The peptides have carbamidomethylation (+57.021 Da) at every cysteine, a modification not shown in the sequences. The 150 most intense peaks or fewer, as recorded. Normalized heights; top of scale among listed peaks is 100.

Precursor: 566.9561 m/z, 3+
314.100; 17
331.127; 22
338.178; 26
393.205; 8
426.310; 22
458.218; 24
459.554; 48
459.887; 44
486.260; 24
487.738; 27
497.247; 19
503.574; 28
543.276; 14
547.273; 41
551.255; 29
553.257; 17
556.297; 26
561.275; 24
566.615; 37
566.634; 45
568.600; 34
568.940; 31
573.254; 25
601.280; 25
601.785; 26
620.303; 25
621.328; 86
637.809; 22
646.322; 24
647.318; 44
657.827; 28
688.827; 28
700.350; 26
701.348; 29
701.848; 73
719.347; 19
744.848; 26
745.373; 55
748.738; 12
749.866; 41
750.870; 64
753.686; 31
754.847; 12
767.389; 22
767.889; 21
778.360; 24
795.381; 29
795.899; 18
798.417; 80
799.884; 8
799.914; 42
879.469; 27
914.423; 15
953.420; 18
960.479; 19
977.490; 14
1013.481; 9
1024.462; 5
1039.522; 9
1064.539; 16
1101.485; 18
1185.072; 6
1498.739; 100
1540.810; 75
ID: ISPSLSTVHMEDINR
Match probability: 99%
Modifications: none
Formula: C71H119N21O25S
Theoretical neutral mass: 1697.8407 Da
Share of listed intensity explained: 17%
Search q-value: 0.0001
Taxon: Flavobacterium johnsoniae
Neutral mass: 1697.846 Da
Order taken from the database: I1-S2, S6-T7, H9-M10, E11-R15
Peak assignments:
561.275 prec-NH3+++
601.280 y10++
601.785 y10++ isotope
646.322 y5
657.827 y11++
701.348 y12++
749.866 y13++
914.423 y7
1013.481 y8
1498.739 y13

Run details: Origin (species): Flavobacterium johnsoniae. Sample conditions: medium: CYE medium. Digestion was done with trypsin. Instrument: timsTOF Pro.